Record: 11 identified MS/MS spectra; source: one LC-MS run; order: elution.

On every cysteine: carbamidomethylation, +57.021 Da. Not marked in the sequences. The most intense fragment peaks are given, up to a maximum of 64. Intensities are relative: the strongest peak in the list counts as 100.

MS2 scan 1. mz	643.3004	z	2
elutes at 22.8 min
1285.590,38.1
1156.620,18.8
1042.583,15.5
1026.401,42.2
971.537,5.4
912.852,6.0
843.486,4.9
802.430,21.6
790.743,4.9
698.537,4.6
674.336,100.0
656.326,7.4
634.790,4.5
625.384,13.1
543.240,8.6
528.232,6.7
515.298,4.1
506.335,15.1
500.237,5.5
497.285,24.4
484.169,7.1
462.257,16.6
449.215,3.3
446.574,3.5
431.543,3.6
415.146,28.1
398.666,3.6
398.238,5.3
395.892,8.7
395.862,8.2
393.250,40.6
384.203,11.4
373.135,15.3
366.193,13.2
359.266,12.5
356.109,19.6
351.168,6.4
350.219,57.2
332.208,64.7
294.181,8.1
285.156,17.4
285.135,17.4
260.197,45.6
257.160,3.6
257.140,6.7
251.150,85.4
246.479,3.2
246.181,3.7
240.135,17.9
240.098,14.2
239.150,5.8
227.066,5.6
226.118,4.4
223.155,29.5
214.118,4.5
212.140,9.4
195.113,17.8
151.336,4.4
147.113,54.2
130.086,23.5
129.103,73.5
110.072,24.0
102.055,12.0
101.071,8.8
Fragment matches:
y1: 147.113
y2: 260.197
y4: 462.257
y6: 674.336
y7: 802.430
b2: 227.066
b3: 356.109
b4: 484.169
b9: 1026.401
y1-H2O: 129.103
y1-NH3: 130.086
y6-H2O: 656.326
precursor-NH3++: 634.790
precursor: 1285.590
internal DEQ: 373.135
internal PDSD: 415.146
internal PDSDI: 528.232
immonium Q: 101.071
immonium E: 102.055
Candidate: (pyro)-QDEQKPDSDIK (prob. 99%)
Precursor mass error: +2.2 ppm
Protein: Tetratricopeptide repeat protein (FUT82_13650, A0A0B7GWN1)
Residues the ladder does not order: Q1-D2, P6-D7, S8-D9

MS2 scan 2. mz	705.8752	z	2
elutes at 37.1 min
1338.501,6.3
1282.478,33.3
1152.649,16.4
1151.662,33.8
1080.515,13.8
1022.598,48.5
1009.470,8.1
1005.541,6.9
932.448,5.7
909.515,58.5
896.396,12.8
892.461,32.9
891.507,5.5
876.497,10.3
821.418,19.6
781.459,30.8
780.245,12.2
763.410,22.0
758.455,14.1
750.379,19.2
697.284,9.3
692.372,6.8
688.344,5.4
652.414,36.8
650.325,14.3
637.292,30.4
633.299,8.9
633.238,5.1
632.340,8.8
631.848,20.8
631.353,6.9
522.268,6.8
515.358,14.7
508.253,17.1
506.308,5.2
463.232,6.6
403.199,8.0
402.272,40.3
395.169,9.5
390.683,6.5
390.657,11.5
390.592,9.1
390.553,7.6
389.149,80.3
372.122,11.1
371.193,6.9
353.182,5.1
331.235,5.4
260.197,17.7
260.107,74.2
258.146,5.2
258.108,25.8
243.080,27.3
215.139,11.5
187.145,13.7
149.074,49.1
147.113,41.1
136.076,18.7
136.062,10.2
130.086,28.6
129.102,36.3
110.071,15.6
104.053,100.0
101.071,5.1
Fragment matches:
y1: 147.113
y2: 260.197
y3: 331.235
y4: 402.272
y5: 515.358
y6: 652.414
y7: 781.459
y8: 909.515
y9: 1022.598
b2: 260.107
b3: 389.149
b7: 896.396
b8: 1009.470
b9: 1080.515
y1-H2O: 129.102
y1-NH3: 130.086
y8-H2O: 891.507
y11-H2O++: 631.353
y11-NH3++: 631.848
b2-NH3: 243.080
b3-NH3: 372.122
internal QE: 258.108
internal QEI-H2O: 353.182
internal QEI: 371.193
internal QEH: 395.169
internal IQEH: 508.253
immonium Q: 101.071
immonium M: 104.053
immonium H: 110.071
Candidate: MQEIQEHIAAIK (prob. 99%)
Precursor mass error: +1.5 ppm
Residues the ladder does not order: M1-Q2

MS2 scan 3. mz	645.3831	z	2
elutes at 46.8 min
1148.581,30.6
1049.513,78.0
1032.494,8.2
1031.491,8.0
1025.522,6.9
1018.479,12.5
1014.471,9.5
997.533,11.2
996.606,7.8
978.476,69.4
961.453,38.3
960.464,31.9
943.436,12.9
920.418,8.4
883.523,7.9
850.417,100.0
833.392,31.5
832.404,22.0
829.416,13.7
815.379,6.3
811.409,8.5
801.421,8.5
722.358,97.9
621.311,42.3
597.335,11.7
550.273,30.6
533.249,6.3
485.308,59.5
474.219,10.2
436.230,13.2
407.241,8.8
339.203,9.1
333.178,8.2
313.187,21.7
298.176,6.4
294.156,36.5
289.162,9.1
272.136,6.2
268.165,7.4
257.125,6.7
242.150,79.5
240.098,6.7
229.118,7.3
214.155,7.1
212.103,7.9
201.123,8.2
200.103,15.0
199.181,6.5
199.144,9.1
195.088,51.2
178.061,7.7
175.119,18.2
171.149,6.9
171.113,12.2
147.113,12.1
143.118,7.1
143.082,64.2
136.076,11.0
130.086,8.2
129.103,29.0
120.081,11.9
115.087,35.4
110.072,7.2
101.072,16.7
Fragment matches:
y1: 147.113
y5: 485.308
y9: 883.523
y10: 996.606
b2: 195.088
b3: 294.156
b4: 407.241
y1-H2O: 129.103
y1-NH3: 130.086
y2-NH3: 201.123
immonium H: 110.072
Candidate: GHVLLEGVPGLAK (prob. 90%)
Precursor mass error: +1.0 ppm
Residues the ladder does not order: G1-H2, L5-V8, P9-A12

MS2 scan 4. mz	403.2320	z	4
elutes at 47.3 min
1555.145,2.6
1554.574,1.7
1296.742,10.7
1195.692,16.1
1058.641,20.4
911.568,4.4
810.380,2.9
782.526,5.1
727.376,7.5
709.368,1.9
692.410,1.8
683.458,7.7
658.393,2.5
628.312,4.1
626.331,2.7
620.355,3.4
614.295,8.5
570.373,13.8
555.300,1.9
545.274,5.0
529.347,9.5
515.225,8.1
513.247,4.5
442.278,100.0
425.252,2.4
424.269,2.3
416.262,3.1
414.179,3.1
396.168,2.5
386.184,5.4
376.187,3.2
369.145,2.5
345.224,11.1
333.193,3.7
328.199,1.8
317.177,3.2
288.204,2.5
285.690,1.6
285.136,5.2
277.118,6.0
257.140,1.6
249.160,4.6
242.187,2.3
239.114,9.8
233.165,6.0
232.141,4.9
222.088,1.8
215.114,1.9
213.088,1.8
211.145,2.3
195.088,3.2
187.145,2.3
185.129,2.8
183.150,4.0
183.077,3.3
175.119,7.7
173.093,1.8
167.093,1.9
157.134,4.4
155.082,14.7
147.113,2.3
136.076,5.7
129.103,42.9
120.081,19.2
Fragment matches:
y1: 175.119
y2: 232.141
y3: 345.224
y4: 442.278
y5: 570.373
y5++: 285.690
y6: 683.458
y7: 782.526
y8: 911.568
y9: 1058.641
y10: 1195.692
y11: 1296.742
y2-NH3: 215.114
y3-NH3: 328.199
y4-H2O: 424.269
y4-NH3: 425.252
b2-H2O: 183.077
b7-H2O: 810.380
a2: 173.093
internal AL-CO: 157.134
internal PL-CO: 183.150
internal AL: 185.129
internal PL: 211.145
internal TH: 239.114
internal LK: 242.187
internal HF-CO: 257.140
internal FE: 277.118
internal HF: 285.136
internal FEV: 376.187
internal THF: 386.184
internal HFE-H2O: 396.168
internal HFE: 414.179
internal HFEV: 513.247
internal THFE: 515.225
immonium F: 120.081
Candidate: EALTHFEVLKPLGR (prob. 99%)
Precursor mass error: +0.1 ppm
Residues the ladder does not order: E1-L3

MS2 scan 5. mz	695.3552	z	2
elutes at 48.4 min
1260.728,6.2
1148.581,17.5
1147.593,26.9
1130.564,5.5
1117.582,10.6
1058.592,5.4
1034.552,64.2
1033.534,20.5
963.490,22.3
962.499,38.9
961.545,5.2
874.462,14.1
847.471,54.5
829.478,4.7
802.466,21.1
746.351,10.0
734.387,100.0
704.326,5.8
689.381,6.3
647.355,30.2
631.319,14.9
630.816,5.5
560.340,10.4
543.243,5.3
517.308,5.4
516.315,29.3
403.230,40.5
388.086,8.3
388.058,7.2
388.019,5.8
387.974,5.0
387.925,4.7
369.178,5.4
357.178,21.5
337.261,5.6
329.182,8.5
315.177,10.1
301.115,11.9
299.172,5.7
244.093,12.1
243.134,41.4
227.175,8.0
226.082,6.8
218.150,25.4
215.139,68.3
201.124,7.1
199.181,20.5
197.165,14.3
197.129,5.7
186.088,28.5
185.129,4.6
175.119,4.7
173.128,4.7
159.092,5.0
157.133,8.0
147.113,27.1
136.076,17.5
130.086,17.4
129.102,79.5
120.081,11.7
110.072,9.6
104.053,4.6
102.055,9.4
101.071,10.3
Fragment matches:
y1: 147.113
y2: 218.150
y4: 403.230
y5: 516.315
y6: 647.355
y7: 734.387
y8: 847.471
y9: 962.499
y10: 1033.534
b2: 243.134
b3: 357.178
b5: 543.243
y1-H2O: 129.102
y1-NH3: 130.086
y2-NH3: 201.124
a2: 215.139
a3: 329.182
internal NA: 186.088
internal EN-H2O: 226.082
internal EN: 244.093
internal LGQ: 299.172
internal NAD: 301.115
immonium Q: 101.071
immonium E: 102.055
immonium M: 104.053
Candidate: LENADISMLGQAK (prob. 99%)
Precursor mass error: -0.8 ppm
Protein: Chaperonin GroEL (groL, A0A0B7GQ81)
Residues the ladder does not order: L1-E2, G10-Q11

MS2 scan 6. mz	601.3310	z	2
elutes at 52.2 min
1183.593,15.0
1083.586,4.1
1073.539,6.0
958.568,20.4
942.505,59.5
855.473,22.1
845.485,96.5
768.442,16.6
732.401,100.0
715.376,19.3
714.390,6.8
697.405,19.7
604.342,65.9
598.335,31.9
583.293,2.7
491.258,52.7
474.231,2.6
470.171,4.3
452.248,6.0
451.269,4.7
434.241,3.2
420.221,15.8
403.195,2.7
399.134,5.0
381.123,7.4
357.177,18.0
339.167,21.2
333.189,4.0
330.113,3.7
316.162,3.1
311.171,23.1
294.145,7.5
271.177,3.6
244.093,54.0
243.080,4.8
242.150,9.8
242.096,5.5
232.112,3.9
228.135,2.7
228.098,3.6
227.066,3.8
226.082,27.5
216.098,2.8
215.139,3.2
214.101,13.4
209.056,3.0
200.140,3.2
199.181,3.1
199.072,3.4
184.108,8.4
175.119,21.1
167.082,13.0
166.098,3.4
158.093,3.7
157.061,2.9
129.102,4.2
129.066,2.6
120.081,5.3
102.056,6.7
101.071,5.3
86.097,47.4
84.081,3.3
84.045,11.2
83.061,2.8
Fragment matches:
y1: 175.119
y3: 333.189
y4: 420.221
y5: 491.258
y6: 604.342
y7: 732.401
y8: 845.485
y9: 958.568
b2: 244.093
b3: 357.177
y1-NH3: 158.093
y3-NH3: 316.162
y4-NH3: 403.195
y5-NH3: 474.231
y7-H2O: 714.390
y7-NH3: 715.376
b2-H2O: 226.082
b2-NH3: 227.066
b3-H2O: 339.167
b4-H2O: 452.248
a1: 102.056
a2: 216.098
internal NI-CO: 200.140
internal NI: 228.135
internal LQ: 242.150
immonium E-H2O: 84.045
immonium L/I: 86.097
immonium Q: 101.071
Candidate: ENILQIASSAR (prob. 99%)
Precursor mass error: +1.0 ppm
Protein: Cache domain protein (TPHV1_210084, A0A0B7GYV9)
Residues the ladder does not order: E1-N2, S9-A10
Probable co-eluting peptide: QMSSAVFYLR/2 at m/z 601.31, with y3 451.269, y4 598.335, y5 697.405, y6 768.442, y7 855.473, y8 942.505, y9 1073.539

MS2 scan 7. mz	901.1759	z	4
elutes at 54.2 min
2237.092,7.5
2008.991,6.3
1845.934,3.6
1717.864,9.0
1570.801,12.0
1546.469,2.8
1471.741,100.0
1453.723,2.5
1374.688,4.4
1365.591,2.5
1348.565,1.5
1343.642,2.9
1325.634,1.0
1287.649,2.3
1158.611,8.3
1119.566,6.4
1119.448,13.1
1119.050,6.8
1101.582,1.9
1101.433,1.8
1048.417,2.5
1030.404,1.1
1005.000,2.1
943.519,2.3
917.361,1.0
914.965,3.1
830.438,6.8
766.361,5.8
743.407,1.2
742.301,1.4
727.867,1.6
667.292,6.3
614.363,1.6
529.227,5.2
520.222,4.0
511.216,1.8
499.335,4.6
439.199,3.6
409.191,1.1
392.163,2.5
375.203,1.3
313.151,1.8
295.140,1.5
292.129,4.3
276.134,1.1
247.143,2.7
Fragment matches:
y4: 499.335
y5: 614.363
y6: 743.407
y7: 830.438
y8: 943.519
y10: 1101.582
y11: 1158.611
y12: 1287.649
y13: 1374.688
y14: 1471.741
y15: 1570.801
y16: 1717.864
y17: 1845.934
y18: 2008.991
y18++: 1005.000
y20: 2237.092
y20++: 1119.050
b2: 247.143
b14: 1365.591
y14-H2O: 1453.723
y14-NH3++: 727.867
y17-NH3++: 914.965
b14-NH3: 1348.565
internal QF: 276.134
internal YQ: 292.129
internal PSQ-H2O: 295.140
internal PSQ: 313.151
internal QFV: 375.203
internal PMY: 392.163
internal YQF: 439.199
internal PMYQ: 520.222
internal PSQTD: 529.227
internal PMYQF: 667.292
internal PMYQFV: 766.361
Candidate: FVPSQTDSGSSSNAPMYQFVPSEGGTISEDRPVK (prob. 90%)
Precursor mass error: +1.8 ppm
Protein: Probable endolytic peptidoglycan transglycosylase RlpA (rlpA, A0A0B7H2L3)
Residues the ladder does not order: F1-V2, P3-A14, P15-M16, G25-T26, R31-K34

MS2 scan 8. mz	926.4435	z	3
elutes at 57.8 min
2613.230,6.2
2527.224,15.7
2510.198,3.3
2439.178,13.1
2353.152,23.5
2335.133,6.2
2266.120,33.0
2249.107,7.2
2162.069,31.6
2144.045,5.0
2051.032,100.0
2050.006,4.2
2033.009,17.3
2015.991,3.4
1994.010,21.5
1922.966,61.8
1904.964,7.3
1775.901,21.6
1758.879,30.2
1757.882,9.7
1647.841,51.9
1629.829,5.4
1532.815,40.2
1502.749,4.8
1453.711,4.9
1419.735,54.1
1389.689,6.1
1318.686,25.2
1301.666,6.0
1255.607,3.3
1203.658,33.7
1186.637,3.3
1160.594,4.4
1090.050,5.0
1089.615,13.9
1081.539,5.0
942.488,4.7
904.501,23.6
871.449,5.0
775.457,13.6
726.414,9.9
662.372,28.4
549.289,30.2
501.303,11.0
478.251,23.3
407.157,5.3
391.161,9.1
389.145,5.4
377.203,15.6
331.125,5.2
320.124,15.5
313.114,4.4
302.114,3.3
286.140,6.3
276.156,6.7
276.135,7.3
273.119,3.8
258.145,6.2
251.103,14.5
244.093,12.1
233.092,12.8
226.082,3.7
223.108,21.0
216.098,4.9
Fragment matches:
y2: 276.156
y3: 377.203
y4: 478.251
y5: 549.289
y6: 662.372
y7: 775.457
y8: 904.501
y10: 1089.615
y11: 1203.658
y12: 1318.686
y13: 1419.735
y14: 1532.815
y15: 1647.841
y16: 1775.901
y17: 1922.966
y18: 1994.010
y19: 2051.032
y20++: 1090.050
y21: 2266.120
y22: 2353.152
y24: 2527.224
b2: 251.103
y2-H2O: 258.145
y11-NH3: 1186.637
y12-NH3: 1301.666
y15-H2O: 1629.829
y16-H2O: 1757.882
y16-NH3: 1758.879
y17-H2O: 1904.964
y19-H2O: 2033.009
y20-NH3: 2162.069
y20-NH3++: 1081.539
y21-NH3: 2249.107
y22-H2O: 2335.133
y24-NH3: 2510.198
y24-NH3++: 1255.607
b2-H2O: 233.092
b3-H2O: 320.124
b4-H2O: 407.157
a2: 223.108
internal SQ: 216.098
internal QD: 244.093
internal SQG: 273.119
internal FQ: 276.135
internal TDN-H2O: 313.114
internal TDN: 331.125
internal FQD: 391.161
Candidate: YSSSSSQGAFQDLTDNGKEILATTEK (prob. 99%)
Precursor mass error: +1.7 ppm
Protein: Exo-alpha-sialidase (TPHV1_130023, A0A0B7GVJ6)
Residues the ladder does not order: Y1-S2, G17-K18, E25-K26

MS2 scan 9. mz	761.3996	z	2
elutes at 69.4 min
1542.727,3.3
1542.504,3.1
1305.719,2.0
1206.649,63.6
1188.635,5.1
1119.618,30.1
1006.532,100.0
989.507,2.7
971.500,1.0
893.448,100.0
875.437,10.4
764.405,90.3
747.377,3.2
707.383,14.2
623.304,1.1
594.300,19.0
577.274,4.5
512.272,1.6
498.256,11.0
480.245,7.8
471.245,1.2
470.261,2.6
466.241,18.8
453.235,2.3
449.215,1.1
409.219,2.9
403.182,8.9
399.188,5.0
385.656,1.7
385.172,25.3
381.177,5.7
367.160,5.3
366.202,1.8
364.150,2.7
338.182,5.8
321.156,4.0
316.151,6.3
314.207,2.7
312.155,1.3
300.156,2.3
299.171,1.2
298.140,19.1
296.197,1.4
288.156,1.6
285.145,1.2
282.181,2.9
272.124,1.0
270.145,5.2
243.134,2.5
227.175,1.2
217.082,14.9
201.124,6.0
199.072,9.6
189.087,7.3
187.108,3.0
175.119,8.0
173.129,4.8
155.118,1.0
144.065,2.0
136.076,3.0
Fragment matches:
y1: 175.119
y2: 338.182
y3: 409.219
y4: 466.241
y5: 594.300
y6: 707.383
y7: 764.405
y8: 893.448
y9: 1006.532
y10: 1119.618
y11: 1206.649
y12: 1305.719
b2: 217.082
b3: 316.151
b4: 403.182
y2-NH3: 321.156
y4-NH3: 449.215
y5-NH3: 577.274
y7-NH3: 747.377
y8-H2O: 875.437
y9-NH3: 989.507
y11-H2O: 1188.635
b2-H2O: 199.072
b3-H2O: 298.140
b4-H2O: 385.172
b5-H2O: 498.256
a2: 189.087
a3: 288.156
internal TV-CO: 173.129
internal VS: 187.108
internal TV: 201.124
internal LL: 227.175
internal LE: 243.134
internal SLL-H2O: 296.197
internal GLQ: 299.171
internal LEG: 300.156
internal SLL: 314.207
immonium Y: 136.076
Candidate: DTVSLLEGLQGAYR (prob. 99%)
Precursor mass error: +0.8 ppm
Protein: Do family serine endopeptidase (FUT82_02860, A0A0B7GXS8)
Residues the ladder does not order: D1-T2

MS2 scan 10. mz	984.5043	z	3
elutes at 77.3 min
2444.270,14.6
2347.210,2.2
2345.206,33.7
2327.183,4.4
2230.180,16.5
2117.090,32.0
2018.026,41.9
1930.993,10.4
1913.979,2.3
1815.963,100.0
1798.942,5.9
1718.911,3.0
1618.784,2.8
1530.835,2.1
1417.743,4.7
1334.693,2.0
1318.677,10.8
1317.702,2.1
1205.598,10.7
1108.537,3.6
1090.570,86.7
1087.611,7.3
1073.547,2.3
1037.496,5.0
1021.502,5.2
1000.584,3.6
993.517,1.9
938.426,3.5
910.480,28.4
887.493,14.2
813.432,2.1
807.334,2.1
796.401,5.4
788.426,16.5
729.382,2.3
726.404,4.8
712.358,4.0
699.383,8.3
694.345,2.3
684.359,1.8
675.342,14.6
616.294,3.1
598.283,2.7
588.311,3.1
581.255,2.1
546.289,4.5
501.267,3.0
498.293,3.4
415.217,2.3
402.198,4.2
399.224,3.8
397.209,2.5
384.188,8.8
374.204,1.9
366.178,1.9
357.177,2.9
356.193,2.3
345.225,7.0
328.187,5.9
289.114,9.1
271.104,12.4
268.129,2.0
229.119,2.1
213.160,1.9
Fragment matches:
y3: 345.225
y5: 588.311
y6: 675.342
y7: 788.426
y8: 887.493
y9: 1000.584
y10: 1087.611
y12: 1317.702
y15: 1618.784
Candidate: ILPGYSFNGTIVAGEDTESLVLSQDGIR (prob. 90%)
Precursor mass error: -0.4 ppm
Protein: Efflux RND transporter periplasmic adaptor subunit (FUT82_12195, A0A0B7GRZ7)
Residues the ladder does not order: I1-A13, G14-D16, T17-E18, Q24-D25, G26-R28

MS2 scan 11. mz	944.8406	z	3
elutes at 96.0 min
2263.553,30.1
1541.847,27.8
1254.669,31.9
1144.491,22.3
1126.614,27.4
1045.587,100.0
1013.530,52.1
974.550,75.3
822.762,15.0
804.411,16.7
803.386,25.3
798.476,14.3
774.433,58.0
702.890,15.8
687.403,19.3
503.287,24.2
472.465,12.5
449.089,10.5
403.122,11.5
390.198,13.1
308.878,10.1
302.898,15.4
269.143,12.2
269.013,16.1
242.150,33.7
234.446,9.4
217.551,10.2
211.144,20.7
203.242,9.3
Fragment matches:
y3: 390.198
y4: 503.287
y6: 687.403
y7: 774.433
y9: 974.550
y10: 1045.587
b8: 803.386
b10: 1013.530
b11: 1126.614
b12: 1254.669
internal PL: 211.144
internal LQ: 242.150
Candidate: KDGSSLQSPLLQFADSLATVSALLNEK (prob. 90%)
Precursor mass error: +2.9 ppm
Residues the ladder does not order: K1-S8, P9-L10, F13-L17, T19-V20, A22-L23, N25-K27

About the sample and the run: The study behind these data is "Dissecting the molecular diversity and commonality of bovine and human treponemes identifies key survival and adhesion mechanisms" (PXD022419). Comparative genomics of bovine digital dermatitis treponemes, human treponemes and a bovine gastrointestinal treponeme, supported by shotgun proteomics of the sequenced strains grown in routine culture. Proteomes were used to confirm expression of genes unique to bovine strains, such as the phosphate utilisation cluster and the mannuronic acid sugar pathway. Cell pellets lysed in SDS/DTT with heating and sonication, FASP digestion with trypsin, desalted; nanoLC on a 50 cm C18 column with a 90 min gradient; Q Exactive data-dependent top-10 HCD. Sample conditions: organism: Treponema phagedenis; material: cell pellet. The peptides result from digestion with trypsin. The instrument in this experiment was Q Exactive.